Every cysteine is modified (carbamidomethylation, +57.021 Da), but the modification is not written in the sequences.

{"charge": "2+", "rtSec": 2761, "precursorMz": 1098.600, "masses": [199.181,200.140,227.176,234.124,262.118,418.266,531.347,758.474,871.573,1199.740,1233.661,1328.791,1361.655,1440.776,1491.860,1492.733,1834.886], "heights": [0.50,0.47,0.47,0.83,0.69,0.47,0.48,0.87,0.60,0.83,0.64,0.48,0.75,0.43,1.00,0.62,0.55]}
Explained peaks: 418.266 = y4; 531.347 = y5 +L; 758.474 = y7 +NI; 871.573 = y8 +I; 1199.740 = y11 +TNI; 1328.791 = y12 +E; 1491.860 = y13 +Y; 227.176 = b2 +LL; 199.181 = a2
Peptide call: LLNSNYYETNIINILGTIK [90%]
PTMs: none
Calculated mass: 2195.1838 Da
Share of listed intensity explained: 53%
Bonds covered: 8 of 18
Measured neutral mass: 2195.185 Da

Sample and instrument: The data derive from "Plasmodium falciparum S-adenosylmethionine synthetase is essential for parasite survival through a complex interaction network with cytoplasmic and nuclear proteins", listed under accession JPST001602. The sample: organism: Plasmodium falciparum; strain: NF54; extract: streptavidin pull-down of biotinylated proteins; method: nanoLC-MS/MS Orbitrap Exploris 480 DDA positive mode. Peptides were generated by digestion with trypsin. Dissociation method: HCD.